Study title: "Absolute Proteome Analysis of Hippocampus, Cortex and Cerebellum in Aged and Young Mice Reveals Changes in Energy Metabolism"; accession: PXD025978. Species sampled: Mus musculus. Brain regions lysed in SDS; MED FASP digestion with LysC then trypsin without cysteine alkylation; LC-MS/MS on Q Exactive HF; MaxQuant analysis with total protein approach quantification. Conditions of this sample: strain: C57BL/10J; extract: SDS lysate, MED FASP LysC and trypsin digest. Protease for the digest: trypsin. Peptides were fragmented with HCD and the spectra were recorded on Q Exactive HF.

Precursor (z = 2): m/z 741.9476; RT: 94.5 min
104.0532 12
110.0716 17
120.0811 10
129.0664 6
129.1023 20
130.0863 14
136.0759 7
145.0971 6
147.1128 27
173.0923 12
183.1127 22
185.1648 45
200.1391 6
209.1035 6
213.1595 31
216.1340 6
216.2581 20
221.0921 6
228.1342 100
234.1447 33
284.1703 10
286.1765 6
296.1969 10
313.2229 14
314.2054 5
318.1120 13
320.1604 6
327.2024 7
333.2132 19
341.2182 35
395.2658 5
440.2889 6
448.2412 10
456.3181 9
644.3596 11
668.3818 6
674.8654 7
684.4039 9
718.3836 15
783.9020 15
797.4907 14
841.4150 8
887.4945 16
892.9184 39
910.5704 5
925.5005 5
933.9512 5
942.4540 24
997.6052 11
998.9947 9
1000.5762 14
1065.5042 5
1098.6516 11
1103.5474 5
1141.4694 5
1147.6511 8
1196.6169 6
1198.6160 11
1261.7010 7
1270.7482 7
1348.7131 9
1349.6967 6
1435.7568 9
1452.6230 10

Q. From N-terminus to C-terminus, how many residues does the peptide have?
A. Peptide length = 14 residues.

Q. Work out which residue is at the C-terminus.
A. Lysine, written K.

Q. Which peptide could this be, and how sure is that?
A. VLTATSILNNPIVK (0.99)

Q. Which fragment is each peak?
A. {"a2": 185.1648, "ILN internal": 341.2182, "b2": 213.1595, "y1": 147.1128, "y1-H2O": 129.1023, "y7": 797.4907, "y1-NH3": 130.0863, "y10": 1098.6516, "y9": 997.6052, "b3-H2O": 296.1969, "y4": 456.3181, "y6": 684.4039, "LTA internal": 286.1765, "y8": 910.5704, "b3": 314.2054}

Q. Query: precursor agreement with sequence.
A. With a calculated m/z of 741.9481, the error comes to -0.7 ppm.

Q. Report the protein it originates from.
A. DBIRD complex subunit ZNF326 (Znf326, O88291), residues 446 to 459 (other genes whose proteins hold it: 1).

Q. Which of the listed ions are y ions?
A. y1, y4, y6, y7, y8, y9 and y10.